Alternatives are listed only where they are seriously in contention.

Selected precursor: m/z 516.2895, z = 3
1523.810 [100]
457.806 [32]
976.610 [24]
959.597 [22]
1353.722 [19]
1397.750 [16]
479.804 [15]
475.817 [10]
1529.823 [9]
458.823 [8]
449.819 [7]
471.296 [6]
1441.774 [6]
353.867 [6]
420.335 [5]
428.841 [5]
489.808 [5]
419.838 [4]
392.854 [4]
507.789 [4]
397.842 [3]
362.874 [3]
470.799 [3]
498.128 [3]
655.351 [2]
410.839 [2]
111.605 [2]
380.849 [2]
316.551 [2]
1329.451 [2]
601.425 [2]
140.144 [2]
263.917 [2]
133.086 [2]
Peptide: no peptide assigned

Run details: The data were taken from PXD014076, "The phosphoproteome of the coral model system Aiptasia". The sample material stems from Exaiptasia diaphana. Sample details: material: whole anemones; extract: TiO2 phosphopeptide enrichment after high pH fractionation. For digestion, trypsin was used. The software merged each recognised isotope cluster into one peak at charge 1.